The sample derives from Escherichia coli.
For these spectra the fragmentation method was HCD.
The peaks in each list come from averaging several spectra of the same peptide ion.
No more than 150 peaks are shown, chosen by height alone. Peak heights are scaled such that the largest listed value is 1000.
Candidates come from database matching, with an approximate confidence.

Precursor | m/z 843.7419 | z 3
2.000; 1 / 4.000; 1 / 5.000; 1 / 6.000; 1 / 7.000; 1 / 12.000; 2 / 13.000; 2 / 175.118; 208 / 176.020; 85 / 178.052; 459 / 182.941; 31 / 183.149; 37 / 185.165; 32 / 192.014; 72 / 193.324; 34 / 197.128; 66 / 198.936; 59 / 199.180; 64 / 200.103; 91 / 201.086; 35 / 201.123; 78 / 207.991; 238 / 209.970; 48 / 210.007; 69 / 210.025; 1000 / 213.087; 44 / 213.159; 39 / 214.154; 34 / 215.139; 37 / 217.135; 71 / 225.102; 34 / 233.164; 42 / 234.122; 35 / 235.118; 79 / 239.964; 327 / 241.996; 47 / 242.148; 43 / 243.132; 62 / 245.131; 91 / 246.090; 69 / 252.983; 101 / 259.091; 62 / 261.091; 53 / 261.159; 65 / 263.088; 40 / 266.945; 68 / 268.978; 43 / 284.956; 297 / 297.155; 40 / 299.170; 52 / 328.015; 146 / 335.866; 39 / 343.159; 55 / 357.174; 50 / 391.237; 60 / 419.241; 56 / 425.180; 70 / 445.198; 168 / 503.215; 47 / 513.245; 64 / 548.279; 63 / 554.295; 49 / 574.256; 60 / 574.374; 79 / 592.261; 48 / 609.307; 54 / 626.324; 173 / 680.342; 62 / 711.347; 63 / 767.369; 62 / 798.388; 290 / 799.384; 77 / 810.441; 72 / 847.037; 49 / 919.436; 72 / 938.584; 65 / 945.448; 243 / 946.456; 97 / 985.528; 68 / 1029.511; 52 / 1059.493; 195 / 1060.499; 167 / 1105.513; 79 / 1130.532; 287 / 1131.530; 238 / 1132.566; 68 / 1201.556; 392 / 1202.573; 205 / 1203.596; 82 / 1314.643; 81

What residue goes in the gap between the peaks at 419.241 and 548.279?
The gap equals 129.038 and corresponds to glutamate (E), which has a residue mass of 129.043.

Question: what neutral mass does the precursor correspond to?
By the relation M = (m/z − 1.00728) × 3, M is 2528.204 Da.

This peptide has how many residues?
The peptide has 22 residues.

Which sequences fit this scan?
AQQNAIALM[Oxidation]EEIAANFSYEMIR
Confidence: 0.99
Alternatives: -

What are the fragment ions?
175.12 = y1, 419.24 = y3, 548.28 = y4, 711.35 = y5, 798.39 = y6, 945.45 = y7, 1059.49 = y8, 1130.53 = y9, 1201.56 = y10, 1314.64 = y11, 200.10 = b2, 513.25 = b5, 626.32 = b6, 810.44 = b8, 425.18 = b4-NH3, 609.31 = b6-NH3, 680.34 = b7-NH3, 299.17 = int(NAI), 799.38 = y6 13C, 946.46 = y7 13C, 1060.50 = y8 13C, 1131.53 = y9 13C, 1202.57 = y10 13C, 1203.60 = y10 13C2

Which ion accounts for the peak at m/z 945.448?
The ion y7 gives the peak at m/z 945.448; it corresponds to the last 7 residues (FSYEMIR), charge 1+.

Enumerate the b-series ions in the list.
b2, b5, b6 and b8.

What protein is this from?
Glycerol-3-phosphate acyltransferase (plsB, P0A7A7), residues 244 to 265.

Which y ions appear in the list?
y1, y3, y4, y5, y6, y7, y8, y9, y10 and y11.